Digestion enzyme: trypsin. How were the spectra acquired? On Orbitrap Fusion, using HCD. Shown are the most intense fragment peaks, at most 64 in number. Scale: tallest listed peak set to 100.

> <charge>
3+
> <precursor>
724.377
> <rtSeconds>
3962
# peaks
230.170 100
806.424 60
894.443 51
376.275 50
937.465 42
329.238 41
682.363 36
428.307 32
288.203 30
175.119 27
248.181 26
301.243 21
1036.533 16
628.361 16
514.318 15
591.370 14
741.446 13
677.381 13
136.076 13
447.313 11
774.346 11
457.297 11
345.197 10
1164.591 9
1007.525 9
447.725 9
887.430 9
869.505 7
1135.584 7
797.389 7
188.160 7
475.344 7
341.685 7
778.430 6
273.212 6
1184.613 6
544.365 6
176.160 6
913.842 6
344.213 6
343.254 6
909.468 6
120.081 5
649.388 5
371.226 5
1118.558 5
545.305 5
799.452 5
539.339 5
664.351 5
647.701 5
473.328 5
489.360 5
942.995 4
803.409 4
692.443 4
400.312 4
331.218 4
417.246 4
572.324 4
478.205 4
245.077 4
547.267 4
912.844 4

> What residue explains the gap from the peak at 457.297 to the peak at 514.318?
The step is 57.021; glycine (G) has residue mass 57.021 and matches it.

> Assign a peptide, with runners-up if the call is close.
1) (tmt)-VQGYEMVQLPDHQLER	near certain, 99%

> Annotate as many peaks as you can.
tag ion 230.17; b5+ 806.42; y7+ 894.44; b6+ 937.47; b1+ 329.24; y5+ 682.36; y1+ 175.12; a1+ 301.24; b7+ 1036.53; b3+ 514.32; b4+ 677.38; Imm-Y 136.08; b2+ 457.30; b8+ 1164.59; y8+ 1007.53; y7++ 447.73; y9+ 1135.58; y6+ 797.39; y5++ 341.69; a5+ 778.43; a6+ 909.47; a4+ 649.39; y9-NH3+ 1118.56; y4+ 545.31; y5-H2O+ 664.35; y3+ 417.25; int PDHQ 478.21